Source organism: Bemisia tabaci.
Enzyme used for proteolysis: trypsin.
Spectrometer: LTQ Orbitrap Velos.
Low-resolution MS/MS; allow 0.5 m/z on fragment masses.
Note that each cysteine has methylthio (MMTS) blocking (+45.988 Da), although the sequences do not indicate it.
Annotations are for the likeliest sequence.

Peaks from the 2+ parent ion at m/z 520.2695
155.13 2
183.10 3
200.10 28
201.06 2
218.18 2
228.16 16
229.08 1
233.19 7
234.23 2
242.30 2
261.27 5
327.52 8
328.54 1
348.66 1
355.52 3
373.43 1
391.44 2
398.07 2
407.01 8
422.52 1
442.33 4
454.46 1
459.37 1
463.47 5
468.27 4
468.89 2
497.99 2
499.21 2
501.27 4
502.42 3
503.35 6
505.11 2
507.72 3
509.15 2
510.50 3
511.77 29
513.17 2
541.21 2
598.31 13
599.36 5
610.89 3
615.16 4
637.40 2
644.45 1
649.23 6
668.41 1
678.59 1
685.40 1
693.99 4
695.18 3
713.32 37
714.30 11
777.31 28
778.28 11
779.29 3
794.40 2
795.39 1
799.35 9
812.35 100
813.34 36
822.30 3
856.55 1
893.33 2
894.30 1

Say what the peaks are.
598.31 [y5], 713.32 [y6], 812.35 [y7], 463.47 [y8 2+], 228.16 [b2], 442.33 [b4], 822.30 [b7], 893.33 [b8], 200.10 [a2 or y2-H2O], 599.36 [y5 13C], 714.30 [y6 13C], 813.34 [y7 13C], 894.30 [b8 13C]

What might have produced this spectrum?
  NIVDGWHAK: 99%

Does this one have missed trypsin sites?
No missed sites.

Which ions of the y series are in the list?
y5, y6, y7 and y8.

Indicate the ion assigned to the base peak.
At m/z 812.35 the ion is y7, which denotes the last 7 residues (VDGWHAK), charge 1+.